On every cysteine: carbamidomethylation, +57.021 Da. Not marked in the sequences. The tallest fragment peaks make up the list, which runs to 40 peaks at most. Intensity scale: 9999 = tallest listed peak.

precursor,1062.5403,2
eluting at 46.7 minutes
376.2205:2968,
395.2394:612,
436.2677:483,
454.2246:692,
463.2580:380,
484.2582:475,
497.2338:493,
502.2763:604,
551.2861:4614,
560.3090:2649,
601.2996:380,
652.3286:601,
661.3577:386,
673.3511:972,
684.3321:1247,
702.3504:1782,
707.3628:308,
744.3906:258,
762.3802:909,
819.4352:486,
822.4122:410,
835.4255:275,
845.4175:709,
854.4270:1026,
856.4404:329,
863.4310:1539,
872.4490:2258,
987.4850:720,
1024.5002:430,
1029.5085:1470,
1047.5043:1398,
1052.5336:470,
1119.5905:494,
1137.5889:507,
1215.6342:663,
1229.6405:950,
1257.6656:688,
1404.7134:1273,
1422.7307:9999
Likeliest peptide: EAPVGFTPPQLDPNTPSPIF
Probability correct: 99%
Competing matches: none
Molecular formula: C99H146N22O30; Monoisotopic mass: 2123.0575 Da; Share of listed intensity explained: 69%; Bonds covered: 10 of 19; Precursor neutral mass: 2123.066 Da; Termini: one end was not made by the enzyme
Marked peaks: 376.2205 [y3], 463.2580 [y4], 560.3090 [y5], 661.3577 [y6], 872.4490 [y8], 987.4850 [y9], 1422.7307 [y13], 454.2246 [b5], 601.2996 [b6], 702.3504 [b7], 1024.5002 [b10], 1137.5889 [b11], 854.4270 [y8-H2O], 1404.7134 [y13-H2O], 684.3321 [b7-H2O], 1119.5905 [b11-H2O], 497.2338 [int PNTPS], 551.2861 [int PPQLD]

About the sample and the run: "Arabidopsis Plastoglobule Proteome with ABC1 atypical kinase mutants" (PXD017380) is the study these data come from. Source species: Arabidopsis thaliana. The proteins underwent trypsin digestion. Recorded on Q Exactive.